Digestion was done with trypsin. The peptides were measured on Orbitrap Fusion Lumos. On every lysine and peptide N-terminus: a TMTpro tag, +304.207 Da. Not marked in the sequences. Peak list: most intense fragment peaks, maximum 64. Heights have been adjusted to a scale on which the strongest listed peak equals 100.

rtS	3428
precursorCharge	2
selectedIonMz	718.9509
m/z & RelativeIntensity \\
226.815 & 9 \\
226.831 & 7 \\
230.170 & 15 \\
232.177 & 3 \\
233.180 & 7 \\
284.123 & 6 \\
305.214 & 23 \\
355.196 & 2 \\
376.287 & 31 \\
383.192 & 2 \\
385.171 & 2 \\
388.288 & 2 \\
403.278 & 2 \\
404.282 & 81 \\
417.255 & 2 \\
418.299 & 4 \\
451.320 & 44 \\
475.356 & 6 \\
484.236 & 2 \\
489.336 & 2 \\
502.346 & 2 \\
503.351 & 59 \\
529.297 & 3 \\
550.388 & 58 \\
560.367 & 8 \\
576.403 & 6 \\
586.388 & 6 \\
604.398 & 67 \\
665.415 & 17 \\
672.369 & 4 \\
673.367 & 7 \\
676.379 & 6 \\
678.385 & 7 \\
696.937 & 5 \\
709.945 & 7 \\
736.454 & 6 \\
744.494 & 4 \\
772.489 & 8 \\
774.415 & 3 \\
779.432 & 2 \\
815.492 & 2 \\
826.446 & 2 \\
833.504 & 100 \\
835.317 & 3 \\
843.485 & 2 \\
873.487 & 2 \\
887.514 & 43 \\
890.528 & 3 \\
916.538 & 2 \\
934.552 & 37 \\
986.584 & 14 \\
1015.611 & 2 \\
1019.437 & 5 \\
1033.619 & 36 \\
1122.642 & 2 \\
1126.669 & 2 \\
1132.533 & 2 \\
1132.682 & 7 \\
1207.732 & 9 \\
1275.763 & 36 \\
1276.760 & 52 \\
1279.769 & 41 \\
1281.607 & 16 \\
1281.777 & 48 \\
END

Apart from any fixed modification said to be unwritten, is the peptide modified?
No, none to report.

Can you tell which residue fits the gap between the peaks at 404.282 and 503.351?
The observed gap, 99.069, agrees with the residue mass of valine (V), 99.068.

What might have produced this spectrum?
VVTPADVK (high, 99%)

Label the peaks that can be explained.
- internal PAD, 284.123
- intact tag, 305.214
- a1, 376.287
- internal PADV, 383.192
- internal TPAD, 385.171
- b1, 404.282
- y5++, 417.255
- y1, 451.320
- a2, 475.356
- b2, 503.351
- y2, 550.388
- a3, 576.403
- b3-H2O, 586.388
- b3, 604.398
- y3, 665.415
- p-H2O++, 709.945
- y4, 736.454
- a5, 744.494
- b5, 772.489
- y5-H2O, 815.492
- y5, 833.504
- b6, 887.514
- y6-H2O, 916.538
- y6, 934.552
- b7, 986.584
- y7-H2O, 1015.611
- y7, 1033.619

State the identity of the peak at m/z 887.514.
What appears at m/z 887.514 is b6, namely the first 6 residues (VVTPAD), charge 1+.

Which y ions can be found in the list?
y1, y2, y3, y4, y5, y6 and y7.

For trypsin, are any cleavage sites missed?
There are none.

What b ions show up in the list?
b1, b2, b3, b5, b6 and b7.